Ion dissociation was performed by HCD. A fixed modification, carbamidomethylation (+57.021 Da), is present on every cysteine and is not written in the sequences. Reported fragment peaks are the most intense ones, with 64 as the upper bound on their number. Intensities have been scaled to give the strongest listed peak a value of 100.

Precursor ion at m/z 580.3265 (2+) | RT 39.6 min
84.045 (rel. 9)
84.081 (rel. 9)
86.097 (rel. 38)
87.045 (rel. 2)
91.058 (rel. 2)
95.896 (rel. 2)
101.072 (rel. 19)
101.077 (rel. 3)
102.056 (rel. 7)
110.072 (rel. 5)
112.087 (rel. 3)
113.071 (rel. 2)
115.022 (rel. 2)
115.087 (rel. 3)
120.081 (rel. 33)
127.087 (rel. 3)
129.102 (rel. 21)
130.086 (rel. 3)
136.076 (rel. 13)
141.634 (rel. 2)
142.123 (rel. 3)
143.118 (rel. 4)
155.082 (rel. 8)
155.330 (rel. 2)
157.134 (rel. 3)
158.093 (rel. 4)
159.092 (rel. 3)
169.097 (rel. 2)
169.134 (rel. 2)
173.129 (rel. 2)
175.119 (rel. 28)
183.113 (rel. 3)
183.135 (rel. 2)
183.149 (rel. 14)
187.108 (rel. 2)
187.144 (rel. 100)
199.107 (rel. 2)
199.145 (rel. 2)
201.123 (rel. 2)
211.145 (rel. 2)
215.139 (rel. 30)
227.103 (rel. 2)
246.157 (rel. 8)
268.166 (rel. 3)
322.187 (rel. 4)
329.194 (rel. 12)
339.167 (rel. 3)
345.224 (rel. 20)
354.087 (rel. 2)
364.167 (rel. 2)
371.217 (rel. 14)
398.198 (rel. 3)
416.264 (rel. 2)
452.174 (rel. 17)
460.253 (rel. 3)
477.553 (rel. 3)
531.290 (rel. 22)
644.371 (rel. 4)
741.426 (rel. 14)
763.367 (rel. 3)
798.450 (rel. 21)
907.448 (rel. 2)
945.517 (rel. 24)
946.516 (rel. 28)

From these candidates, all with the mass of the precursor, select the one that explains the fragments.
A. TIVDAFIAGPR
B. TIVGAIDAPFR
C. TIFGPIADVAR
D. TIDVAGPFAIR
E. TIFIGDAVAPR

Option C. b and y ion matches: 4 for A, 5 for B, 11 for C, 3 for D and 4 for E.

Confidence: 99%
Assignments: y_1 +R 175.119 | y_2 +A 246.157 | y_3 +V 345.224 | y_4 +D 460.253 | y_5 +A 531.290 | y_6 +I 644.371 | y_7 +P 741.426 | y_7++ 371.217 | y_8 +G 798.450 | y_9 +F 945.517 | b_2 +TI 215.139 | y_1-NH3 158.093 | a_2 187.144 | internal GP-CO 127.087 | internal GP 155.082 | internal PI-CO 183.149 | internal PI 211.145 | internal GPI 268.166 | imm L/I 86.097 | imm R-NH3 112.087 | imm F 120.081 | y_9 isotope 946.516